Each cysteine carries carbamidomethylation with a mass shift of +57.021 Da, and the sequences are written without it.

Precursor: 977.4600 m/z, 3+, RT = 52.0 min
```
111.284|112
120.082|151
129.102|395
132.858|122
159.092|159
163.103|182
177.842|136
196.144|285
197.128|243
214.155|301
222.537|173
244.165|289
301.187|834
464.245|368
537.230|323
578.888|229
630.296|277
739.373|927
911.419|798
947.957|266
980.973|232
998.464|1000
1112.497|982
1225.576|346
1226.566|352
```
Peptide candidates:
  QLENSLNEFGEKWELNSGDGAFYGPK picked at isotope +1 | highly likely, 85%
Calculated monoisotopic mass: 2928.3566 Da
Matched intensity: 69%
Source protein: Threonine--tRNA ligase 1, cytoplasmic (TARS1, P26639)
Protein's organism: Homo sapiens
Neutral mass: 2929.358 Da (M+1 peak)
Peak labels:
```
111.284|112 (n/a)
120.082|151 (imm F)
129.102|395 (y1-H2O)
132.858|122 (n/a)
159.092|159 (imm W)
163.103|182 (n/a)
177.842|136 (n/a)
196.144|285 (n/a)
197.128|243 (n/a)
214.155|301 (a2)
222.537|173 (n/a)
244.165|289 (y2)
301.187|834 (y3)
464.245|368 (y4)
537.230|323 (n/a)
578.888|229 (n/a)
630.296|277 (n/a)
739.373|927 (y7)
911.419|798 (y9)
947.957|266 (n/a)
980.973|232 (n/a)
998.464|1000 (y10)
1112.497|982 (y11)
1225.576|346 (y12)
1226.566|352 (n/a)
```

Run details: Sample: Homo sapiens. The protease here was trypsin. Which fragmentation method? HCD.